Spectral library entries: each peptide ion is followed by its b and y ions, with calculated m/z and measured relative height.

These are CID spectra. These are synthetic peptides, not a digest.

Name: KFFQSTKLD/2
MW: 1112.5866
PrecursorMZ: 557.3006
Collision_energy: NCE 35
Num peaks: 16
247.129 180 y2
276.171 120 b2
375.224 80 y3
423.239 70 b3
434.240 20 b7++
476.271 270 y4
490.782 999 b8++
493.253 20 y8++
551.298 10 b4
563.304 40 y5
638.330 40 b5
691.362 70 y6
739.377 160 b6
838.430 310 y7
867.472 470 b7
985.499 380 y8

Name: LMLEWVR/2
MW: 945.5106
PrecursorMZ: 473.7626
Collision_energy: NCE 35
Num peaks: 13
175.119 70 y1
245.132 420 b2
274.187 30 y2
351.700 50 y5++
358.216 70 b3
417.221 50 y6++
460.267 130 y3
487.258 40 b4
589.309 210 y4
673.338 20 b5
702.393 999 y5
772.406 40 b6
833.434 60 y6

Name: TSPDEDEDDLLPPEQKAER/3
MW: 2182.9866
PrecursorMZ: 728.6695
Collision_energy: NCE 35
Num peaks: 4
477.754 285 y8++
827.900 48 y14++
949.934 48 y16++
998.461 999 y17++

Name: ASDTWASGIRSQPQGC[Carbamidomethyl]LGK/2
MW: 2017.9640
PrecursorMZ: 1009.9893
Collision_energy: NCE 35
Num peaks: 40
317.218 30 y3
375.151 10 b4
477.249 30 y4
534.270 160 y5
561.230 30 b5
630.802 60 b12++
632.267 20 b6
650.843 10 y12++
662.329 10 y6
694.359 60 y13++
719.299 20 b7
729.878 90 y14++
743.358 10 b14++
759.382 599 y7
771.868 30 b15++
776.321 20 b8
822.917 110 y15++
851.884 40 b16++
873.441 999 y16++
887.440 30 y8
889.405 40 b9
908.426 20 b17++
930.955 140 y17++
936.937 70 b18++
974.472 220 y9
1045.506 150 b10
1130.573 230 y10
1132.538 80 b11
1243.658 70 y11
1260.597 949 b12
1300.679 200 y12
1357.650 30 b13
1387.711 290 y13
1458.748 220 y14
1485.708 220 b14
1542.729 90 b15
1644.828 30 y15
1702.760 80 b16
1815.844 100 b17
1872.866 30 b18

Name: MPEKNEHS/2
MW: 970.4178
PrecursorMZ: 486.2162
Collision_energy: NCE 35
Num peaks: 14
229.101 80 b2
243.109 40 y2
300.644 10 b5++
358.143 320 b3
365.165 30 b6++
372.151 30 y3
420.696 999 y7++
433.695 609 b7++
486.194 40 y4
600.281 10 b5
614.289 160 y5
729.324 20 b6
743.332 80 y6
840.385 300 y7

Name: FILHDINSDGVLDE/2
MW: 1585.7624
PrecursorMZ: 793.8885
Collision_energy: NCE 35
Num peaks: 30
261.160 10 b2
263.087 80 y2
374.244 20 b3
376.171 150 y3
475.240 10 y4
511.303 20 b4
528.261 20 b9++
532.261 140 y5
556.772 40 b10++
606.306 280 b11++
607.270 50 y11++
626.330 30 b5
647.288 150 y6
662.848 260 b12++
663.812 160 y12++
720.362 999 b13++
734.320 160 y7
739.414 160 b6
848.363 100 y8
853.457 210 b7
940.489 140 b8
961.447 20 y9
1055.516 410 b9
1076.474 20 y10
1112.537 80 b10
1211.605 649 b11
1213.533 50 y11
1324.690 260 b12
1326.617 70 y12
1439.701 230 y13

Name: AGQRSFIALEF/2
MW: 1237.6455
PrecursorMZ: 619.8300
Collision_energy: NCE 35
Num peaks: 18
295.129 90 y2
408.213 50 y3
413.226 20 b4
416.227 30 b8++
472.769 250 b9++
479.250 80 y4
500.258 10 b5
537.291 999 b10++
555.801 10 y9++
584.311 10 y10++
592.334 40 y5
647.326 40 b6
739.403 10 y6
760.410 250 b7
826.435 10 y7
831.447 220 b8
944.531 470 b9
1073.574 40 b10